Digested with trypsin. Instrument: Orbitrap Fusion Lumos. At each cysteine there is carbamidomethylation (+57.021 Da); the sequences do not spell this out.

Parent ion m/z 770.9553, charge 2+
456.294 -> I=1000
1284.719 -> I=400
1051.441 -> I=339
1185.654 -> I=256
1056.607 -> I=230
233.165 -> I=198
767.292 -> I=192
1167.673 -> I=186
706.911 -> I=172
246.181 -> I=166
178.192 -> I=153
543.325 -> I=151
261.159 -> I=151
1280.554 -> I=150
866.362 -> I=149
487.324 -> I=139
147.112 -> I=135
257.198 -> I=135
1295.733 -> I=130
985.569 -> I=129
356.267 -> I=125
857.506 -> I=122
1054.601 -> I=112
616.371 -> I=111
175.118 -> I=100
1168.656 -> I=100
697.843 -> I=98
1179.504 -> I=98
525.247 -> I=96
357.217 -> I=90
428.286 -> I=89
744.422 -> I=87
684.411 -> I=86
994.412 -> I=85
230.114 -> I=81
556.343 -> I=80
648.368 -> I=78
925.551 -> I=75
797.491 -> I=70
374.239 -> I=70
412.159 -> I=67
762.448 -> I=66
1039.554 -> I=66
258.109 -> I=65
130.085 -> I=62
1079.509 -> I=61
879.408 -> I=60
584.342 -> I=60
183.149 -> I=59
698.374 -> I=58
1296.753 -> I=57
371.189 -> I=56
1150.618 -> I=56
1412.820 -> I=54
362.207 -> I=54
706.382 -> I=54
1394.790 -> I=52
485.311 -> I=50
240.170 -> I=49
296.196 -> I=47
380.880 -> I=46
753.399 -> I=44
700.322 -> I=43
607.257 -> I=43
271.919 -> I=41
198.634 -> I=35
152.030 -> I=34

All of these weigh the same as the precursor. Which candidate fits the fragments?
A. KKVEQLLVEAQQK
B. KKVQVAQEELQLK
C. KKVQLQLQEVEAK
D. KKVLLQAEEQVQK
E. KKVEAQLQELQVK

Candidate E, KKVEAQLQELQVK. Matching b and y ions: 10 for A, 8 for B, 8 for C, 11 for D and 26 for E.

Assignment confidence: near certain, 99%
What each peak is: 147.112 = y1 | 246.181 = y2 | 374.239 = y3 | 487.324 = y4 | 616.371 = y5 | 744.422 = y6 | 857.506 = y7 | 985.569 = y8 | 1056.607 = y9 | 1185.654 = y10 | 1284.719 = y11 | 1412.820 = y12 | 706.911 = y12(2+) | 257.198 = b2 | 356.267 = b3 | 485.311 = b4 | 556.343 = b5 | 684.411 = b6 | 797.491 = b7 | 925.551 = b8 | 1054.601 = b9 | 1167.673 = b10 | 584.342 = b10(2+) | 1295.733 = b11 | 648.368 = b11(2+) | 1394.790 = b12 | 130.085 = y1-NH3 | 357.217 = y3-NH3 | 240.170 = b2-NH3 | 762.448 = parent-NH3(2+) | 230.114 = QE-CO internal | 258.109 = QE internal